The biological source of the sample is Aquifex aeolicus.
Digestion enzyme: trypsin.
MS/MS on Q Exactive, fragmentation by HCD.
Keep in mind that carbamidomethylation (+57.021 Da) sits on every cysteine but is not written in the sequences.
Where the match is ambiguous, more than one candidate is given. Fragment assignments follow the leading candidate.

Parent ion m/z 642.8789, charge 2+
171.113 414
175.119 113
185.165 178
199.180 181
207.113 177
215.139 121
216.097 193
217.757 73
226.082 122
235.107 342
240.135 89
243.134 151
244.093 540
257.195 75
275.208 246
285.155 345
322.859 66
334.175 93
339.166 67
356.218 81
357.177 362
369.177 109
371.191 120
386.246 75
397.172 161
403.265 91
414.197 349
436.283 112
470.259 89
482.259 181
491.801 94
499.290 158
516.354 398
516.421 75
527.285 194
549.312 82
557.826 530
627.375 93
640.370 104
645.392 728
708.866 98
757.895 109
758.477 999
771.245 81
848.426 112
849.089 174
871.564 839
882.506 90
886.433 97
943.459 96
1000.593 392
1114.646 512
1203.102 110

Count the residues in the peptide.
It contains 11 residues.

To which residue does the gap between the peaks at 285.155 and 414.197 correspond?
The peaks are 129.042 apart, matching glutamate (E) with residue mass 129.043.

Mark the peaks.
y2+ +KK at 275.208 | y3+ +Q at 403.265 | y4+ +L at 516.354 | y5+ +E at 645.392 | y6+ +I at 758.477 | y7+ +L at 871.564 | y7++ at 436.283 | y8+ +E at 1000.593 | y9+ +N at 1114.646 | y9++ at 557.826 | b2+ +GI at 171.113 | b3+ +N at 285.155 | b4+ +E at 414.197 | b5+ +L at 527.285 | b6+ +I at 640.370 | b8+ +EL at 882.506 | y2-H2O+ at 257.195 | y3-NH3+ at 386.246 | y5-H2O+ at 627.375 | y8-H2O++ at 491.801 | y9-NH3++ at 549.312 | b4-NH3+ at 397.172 | a5+ at 499.290 | internal EL-CO at 215.139 | internal NE-CO at 216.097 | internal NE-H2O at 226.082 | internal EL at 243.134 | internal NE at 244.093 | internal INE-H2O at 339.166 | internal ELI at 356.218 | internal INE at 357.177 | internal ELQ at 371.191 | internal INEL at 470.259

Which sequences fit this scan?
GINELIELQKK
Chance of being right: 99%

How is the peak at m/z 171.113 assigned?
The signal at m/z 171.113 is annotated b2+: the first 2 residues (GI), charge 1+.

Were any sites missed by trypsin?
The missed-cleavage count is 1, with no cut after K10.

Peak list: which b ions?
b2, b3, b4, b5, b6 and b8.

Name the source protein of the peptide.
Ribonuclease PH (rph, O67069), residues 224 to 234.